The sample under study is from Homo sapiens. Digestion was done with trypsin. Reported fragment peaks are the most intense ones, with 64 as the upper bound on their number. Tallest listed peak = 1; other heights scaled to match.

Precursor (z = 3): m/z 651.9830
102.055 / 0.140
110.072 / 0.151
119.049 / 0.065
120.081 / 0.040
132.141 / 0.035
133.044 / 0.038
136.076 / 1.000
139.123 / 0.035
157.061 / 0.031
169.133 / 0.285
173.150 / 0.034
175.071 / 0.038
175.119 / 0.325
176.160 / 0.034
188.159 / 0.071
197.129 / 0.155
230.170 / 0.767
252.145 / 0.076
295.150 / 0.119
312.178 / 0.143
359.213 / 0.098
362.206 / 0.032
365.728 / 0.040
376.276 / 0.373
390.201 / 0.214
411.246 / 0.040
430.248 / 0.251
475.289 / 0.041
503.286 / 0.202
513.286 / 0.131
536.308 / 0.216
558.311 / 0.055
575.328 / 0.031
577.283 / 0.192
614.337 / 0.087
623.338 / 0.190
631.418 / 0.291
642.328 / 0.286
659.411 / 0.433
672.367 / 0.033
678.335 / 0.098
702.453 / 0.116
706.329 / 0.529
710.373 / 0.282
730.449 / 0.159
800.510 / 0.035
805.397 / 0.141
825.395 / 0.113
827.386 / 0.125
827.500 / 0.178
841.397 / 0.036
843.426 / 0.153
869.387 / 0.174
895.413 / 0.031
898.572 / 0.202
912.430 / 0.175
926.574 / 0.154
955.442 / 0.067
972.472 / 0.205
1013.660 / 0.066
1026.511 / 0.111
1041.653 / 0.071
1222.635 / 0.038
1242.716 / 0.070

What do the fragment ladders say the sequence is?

Precursor m/z 651.9830 at 3+ works out to 1952.927 Da neutral mass.

y ladder from the C-terminus, baseline water + proton = 19.018:
y1 175.119: +156.101 = R
y2 312.178: +137.059 = H
y3 411.246: +99.068 = V
y4 558.311: +147.065 = F
y5 672.367: +114.056 = N
y7 843.426: +171.059 = possibly G + N (order not shown)
y8 972.472: +129.046 = E
Mass difference, last y ion to MH+: 981.46 = a gap, not read here

For the b series, read from the N-terminus and start from a proton (1.007):
b1 359.213: +358.206 = E with the terminal +229.16
b2 430.248: +71.035 = A
b3 577.283: +147.035 = M(+15.99)
b4 706.329: +129.046 = E
b5 869.387: +163.058 = Y

Between the cleavages of b 869.387 and y 972.472, by the precursor mass: 113.08 = L/I

What the steps support is (+229.16)-EAM(+15.99)EYLE<gap 171.059>NFVHR; they leave the rest open. Mass does not tell L from I, so L stands for either.

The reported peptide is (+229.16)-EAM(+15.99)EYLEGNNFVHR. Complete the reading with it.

The gap of 171.059 is GN, calculated 171.064.
Peptide mass: 1952.925 Da (calculated).

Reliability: high
Fragment assignments:
imm. Y	136.076
intact tag	230.170
b4	706.329
y1	175.119
b4-CH4SO	642.328
b2	430.248
y8	972.472
b3	577.283
b5	869.387
y7	843.426
imm. H	110.072
y2	312.178
b5-CH4SO	805.397
imm. E	102.055
b3-CH4SO	513.286
y2-NH3	295.150
b1	359.213
a4	678.335
y8-NH3	955.442
y4	558.311
y3	411.246
imm. F	120.081
a5	841.397
y5	672.367